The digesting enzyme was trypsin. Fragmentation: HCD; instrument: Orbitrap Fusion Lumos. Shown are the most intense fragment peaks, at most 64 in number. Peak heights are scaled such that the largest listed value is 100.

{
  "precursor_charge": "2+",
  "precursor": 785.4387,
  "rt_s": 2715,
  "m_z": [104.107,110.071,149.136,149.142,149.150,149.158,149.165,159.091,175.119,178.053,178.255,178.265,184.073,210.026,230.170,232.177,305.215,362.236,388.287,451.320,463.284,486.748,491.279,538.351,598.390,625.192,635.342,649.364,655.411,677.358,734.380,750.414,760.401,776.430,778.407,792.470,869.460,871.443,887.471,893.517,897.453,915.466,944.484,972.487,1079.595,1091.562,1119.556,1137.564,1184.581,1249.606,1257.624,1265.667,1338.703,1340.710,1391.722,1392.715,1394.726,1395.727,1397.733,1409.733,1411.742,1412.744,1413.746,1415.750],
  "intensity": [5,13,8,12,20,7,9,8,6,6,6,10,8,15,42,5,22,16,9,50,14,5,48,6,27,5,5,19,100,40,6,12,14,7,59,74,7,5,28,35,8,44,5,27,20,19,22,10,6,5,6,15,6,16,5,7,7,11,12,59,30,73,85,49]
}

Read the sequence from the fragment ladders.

Precursor m/z = 785.4387, charge = 2+, neutral mass = 1568.863 Da.

y ladder as read from the C-terminus, with water plus a proton (19.018) as the base:
y1 451.320: +432.302 = K(+304.21)
y2 598.390: +147.070 = F
y3 655.411: +57.021 = G
y4 792.470: +137.059 = H
y5 893.517: +101.047 = T
y6 1079.595: +186.078 = W
MH+ - last y ion: 490.28 = tentatively W, or A + D, or E + G, after taking off the terminal +304.21, order unknown

b series, reading in from the N-terminus, initial value a proton (1.007):
b1 362.236: +361.229 = G with the terminal +304.21
b2 491.279: +129.043 = E
b3 677.358: +186.079 = W
b4 778.407: +101.049 = T
b5 915.466: +137.059 = H
b6 972.487: +57.021 = G
b7 1119.556: +147.069 = F
Spacing between the final b ion and MH+ minus water: 432.30 = K(+304.21)

Assigned peptide [TMTpro]-GEWTHGFK[TMTpro], theoretical mass 1568.860 Da.

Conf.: almost certain, 99%
Peak labels: 110.07 = imm. H, 159.09 = imm. W, 305.22 = tag ion, 362.24 = b(1), 451.32 = y(1), 463.28 = a(2), 486.75 = b(6) 2+, 491.28 = b(2), 598.39 = y(2), 649.36 = a(3), 655.41 = y(3), 677.36 = b(3), 750.41 = a(4), 760.40 = b(4)-H2O, 776.43 = p-H2O 2+, 778.41 = b(4), 792.47 = y(4), 887.47 = a(5), 893.52 = y(5), 897.45 = b(5)-H2O, 915.47 = b(5), 972.49 = b(6), 1079.60 = y(6), 1091.56 = a(7), 1119.56 = b(7)